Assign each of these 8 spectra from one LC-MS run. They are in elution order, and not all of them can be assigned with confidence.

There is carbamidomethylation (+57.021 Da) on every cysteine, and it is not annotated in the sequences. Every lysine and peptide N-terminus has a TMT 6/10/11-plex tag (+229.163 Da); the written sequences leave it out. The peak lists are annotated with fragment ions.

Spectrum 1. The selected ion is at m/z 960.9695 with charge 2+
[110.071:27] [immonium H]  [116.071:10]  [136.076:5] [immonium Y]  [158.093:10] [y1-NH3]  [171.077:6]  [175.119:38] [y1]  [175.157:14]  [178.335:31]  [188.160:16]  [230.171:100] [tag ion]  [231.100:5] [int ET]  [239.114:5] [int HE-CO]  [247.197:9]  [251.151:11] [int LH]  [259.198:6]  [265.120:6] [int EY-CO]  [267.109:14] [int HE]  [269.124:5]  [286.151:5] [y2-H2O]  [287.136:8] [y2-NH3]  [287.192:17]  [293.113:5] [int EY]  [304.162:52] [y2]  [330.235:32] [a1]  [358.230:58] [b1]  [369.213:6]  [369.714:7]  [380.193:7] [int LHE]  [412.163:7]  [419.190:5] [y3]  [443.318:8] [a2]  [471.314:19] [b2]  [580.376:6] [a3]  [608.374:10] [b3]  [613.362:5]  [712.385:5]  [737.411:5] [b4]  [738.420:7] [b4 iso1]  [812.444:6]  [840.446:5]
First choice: QLHEYETELEDER selected as M+1 (near certain)
Modified residues: only the fixed ones
Molecular formula: C79[13C]4H127N20[15N]O31
Source protein: Myosin-11 (MYH11, P35749)
Residues: 1597-1609
Neutral mass: 1919.924 Da (M+1 peak)

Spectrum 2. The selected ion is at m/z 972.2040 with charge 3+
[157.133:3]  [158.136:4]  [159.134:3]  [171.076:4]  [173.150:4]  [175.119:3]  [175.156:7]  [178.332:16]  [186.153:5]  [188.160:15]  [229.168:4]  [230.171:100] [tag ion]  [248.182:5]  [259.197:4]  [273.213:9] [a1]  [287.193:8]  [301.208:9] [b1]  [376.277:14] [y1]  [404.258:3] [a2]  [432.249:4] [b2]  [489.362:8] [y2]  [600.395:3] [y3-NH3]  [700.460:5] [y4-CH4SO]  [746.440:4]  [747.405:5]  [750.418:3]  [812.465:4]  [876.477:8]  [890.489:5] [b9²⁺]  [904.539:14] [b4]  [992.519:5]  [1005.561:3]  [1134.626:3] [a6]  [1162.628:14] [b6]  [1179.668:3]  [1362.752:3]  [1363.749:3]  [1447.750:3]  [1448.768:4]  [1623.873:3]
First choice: AMKDEEKMELQEM[Oxidation]QLK selected as M+1 (toss-up); alternatively AMKDEEKMEIQEM[Oxidation]QLK selected as M+1 (toss-up); alternatively AMKDEEKM[Oxidation]ELQEMQLK selected as M+1 (long shot)
Neutral mass: 2913.590 Da (M+1 peak)

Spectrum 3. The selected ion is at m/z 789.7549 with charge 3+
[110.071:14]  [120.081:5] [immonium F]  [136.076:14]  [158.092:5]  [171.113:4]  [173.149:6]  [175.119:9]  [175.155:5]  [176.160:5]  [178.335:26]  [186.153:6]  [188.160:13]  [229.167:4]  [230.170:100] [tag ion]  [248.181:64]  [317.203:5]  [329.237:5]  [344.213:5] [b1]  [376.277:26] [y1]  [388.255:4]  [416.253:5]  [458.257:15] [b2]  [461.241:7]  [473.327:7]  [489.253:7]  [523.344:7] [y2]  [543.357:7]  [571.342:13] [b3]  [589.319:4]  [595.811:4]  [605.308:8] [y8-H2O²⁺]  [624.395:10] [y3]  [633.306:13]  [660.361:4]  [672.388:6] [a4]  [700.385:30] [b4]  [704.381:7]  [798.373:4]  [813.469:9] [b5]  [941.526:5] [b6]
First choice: NNIEIQPTSNCEITFK selected as M+1 (near certain)
Modified residues: only the fixed ones
Molecular formula: C97[13C]8H170N24[15N]2O33S
Source protein: Titin (TTN, Q8WZ42)
Residues: 9213-9228
Neutral mass: 2366.243 Da (M+1 peak)

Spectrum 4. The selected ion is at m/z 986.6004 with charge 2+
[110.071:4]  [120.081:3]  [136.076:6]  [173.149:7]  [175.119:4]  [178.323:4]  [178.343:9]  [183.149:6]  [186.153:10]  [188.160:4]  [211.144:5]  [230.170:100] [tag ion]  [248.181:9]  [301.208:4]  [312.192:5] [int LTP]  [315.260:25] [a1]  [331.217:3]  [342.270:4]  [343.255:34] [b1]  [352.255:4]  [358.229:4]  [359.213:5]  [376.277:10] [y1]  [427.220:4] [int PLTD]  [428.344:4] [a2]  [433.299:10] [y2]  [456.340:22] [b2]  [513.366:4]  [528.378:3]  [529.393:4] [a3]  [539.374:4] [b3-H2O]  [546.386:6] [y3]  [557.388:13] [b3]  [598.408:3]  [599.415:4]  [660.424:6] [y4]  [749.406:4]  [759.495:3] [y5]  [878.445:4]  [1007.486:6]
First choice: ILTPLTDQTVNLGK selected as M+1 (near certain)
Modified residues: only the fixed ones
Molecular formula: C83[13C]8H157N19[15N]2O26
Source protein: Myosin-binding protein C, slow-type (MYBPC1, Q00872)
Residues: 435-448
Neutral mass: 1971.186 Da (M+1 peak)

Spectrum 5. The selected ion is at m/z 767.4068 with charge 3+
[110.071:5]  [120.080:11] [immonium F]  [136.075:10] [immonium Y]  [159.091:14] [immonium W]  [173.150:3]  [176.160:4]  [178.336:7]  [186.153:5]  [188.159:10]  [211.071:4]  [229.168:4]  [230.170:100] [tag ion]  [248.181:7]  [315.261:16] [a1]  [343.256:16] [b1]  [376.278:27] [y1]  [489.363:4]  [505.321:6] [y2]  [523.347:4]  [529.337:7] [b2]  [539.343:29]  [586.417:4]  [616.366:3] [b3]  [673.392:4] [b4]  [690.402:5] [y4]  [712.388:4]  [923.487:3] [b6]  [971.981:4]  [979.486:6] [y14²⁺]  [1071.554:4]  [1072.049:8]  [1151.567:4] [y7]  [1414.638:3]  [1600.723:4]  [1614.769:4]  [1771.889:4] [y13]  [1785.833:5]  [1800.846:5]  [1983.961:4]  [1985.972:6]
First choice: LWSGYSLLYFEGQEK with a sodium ion in place of a proton (+21.982 Da); the site is not settled (very likely)
Source protein: Collagen alpha-2(IV) chain (COL4A2, P08572)
Residues: 1511-1525
Neutral mass: 2299.199 Da

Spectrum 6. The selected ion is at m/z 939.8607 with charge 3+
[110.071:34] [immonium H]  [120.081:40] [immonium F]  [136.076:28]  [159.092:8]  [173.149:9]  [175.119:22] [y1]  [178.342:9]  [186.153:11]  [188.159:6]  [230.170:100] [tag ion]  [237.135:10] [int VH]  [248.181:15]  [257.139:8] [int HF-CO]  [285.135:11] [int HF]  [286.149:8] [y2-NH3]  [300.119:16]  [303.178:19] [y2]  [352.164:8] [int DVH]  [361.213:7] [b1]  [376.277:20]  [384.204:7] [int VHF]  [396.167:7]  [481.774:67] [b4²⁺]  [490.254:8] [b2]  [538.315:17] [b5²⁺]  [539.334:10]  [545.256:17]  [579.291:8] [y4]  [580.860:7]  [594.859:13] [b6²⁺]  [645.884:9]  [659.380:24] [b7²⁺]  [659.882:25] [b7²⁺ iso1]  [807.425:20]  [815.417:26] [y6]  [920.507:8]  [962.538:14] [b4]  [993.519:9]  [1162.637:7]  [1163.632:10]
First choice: MEKDLLELQTLIDVHFEQR selected as M+2 (near certain)
Modified residues: only the fixed ones
Molecular formula: C120[13C]8H209N29[15N]2O37S
Source protein: Troponin T, slow skeletal muscle (TNNT1, P13805)
Residues: 71-89
Neutral mass: 2816.560 Da (M+2 peak)

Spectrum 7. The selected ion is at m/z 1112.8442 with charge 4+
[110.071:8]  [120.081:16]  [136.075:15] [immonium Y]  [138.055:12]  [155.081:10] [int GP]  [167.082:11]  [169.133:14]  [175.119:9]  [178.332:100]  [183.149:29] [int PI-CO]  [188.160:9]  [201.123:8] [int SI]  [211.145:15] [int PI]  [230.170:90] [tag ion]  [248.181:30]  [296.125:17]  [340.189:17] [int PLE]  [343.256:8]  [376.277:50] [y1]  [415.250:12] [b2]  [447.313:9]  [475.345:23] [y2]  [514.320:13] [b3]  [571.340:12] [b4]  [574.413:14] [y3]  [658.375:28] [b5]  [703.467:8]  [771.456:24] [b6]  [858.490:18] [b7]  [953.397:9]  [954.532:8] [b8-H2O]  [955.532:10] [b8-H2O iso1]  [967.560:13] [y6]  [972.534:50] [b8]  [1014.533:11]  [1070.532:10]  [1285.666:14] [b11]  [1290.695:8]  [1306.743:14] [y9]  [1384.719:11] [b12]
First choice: NAVGSISNPSEVVGPITCIDSYGGPVIDLPLEYTEVVK selected as M+1 (very likely)
Modified residues: only the fixed ones
Molecular formula: C193[13C]8H322N44[15N]2O64S
Source protein: Titin (TTN, Q8WZ42)
Residues: 27773-27810
Neutral mass: 4447.348 Da (M+1 peak)

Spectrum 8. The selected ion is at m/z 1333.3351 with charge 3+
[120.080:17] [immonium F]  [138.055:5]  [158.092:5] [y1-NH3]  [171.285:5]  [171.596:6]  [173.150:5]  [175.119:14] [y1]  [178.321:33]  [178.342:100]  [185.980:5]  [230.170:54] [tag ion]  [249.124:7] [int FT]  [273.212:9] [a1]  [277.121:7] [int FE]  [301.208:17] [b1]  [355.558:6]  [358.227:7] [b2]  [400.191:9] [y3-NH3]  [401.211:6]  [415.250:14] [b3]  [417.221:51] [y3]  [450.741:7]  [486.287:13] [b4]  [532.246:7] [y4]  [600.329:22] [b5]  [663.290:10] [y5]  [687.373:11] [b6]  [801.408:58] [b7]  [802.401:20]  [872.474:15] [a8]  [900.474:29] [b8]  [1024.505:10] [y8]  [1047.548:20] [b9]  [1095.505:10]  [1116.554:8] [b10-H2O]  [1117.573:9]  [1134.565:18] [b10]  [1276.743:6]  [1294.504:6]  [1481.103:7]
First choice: AGGANSNVFSMFEQTQIQEFKEAFTIMDQNR selected as M+1 (very likely)
Modified residues: only the fixed ones
Molecular formula: C169[13C]8H272N44[15N]2O55S2
Source protein: Myosin regulatory light chain 2, ventricular/cardiac muscle isoform (MYL2, P10916)
Residues: 10-40
Neutral mass: 3996.983 Da (M+1 peak)

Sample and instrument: The sample derives from Homo sapiens. Sample details: material: lower extremity artery. Protein digestion was performed with trypsin. Instrument: TripleTOF 5600 (fragmentation by HCD).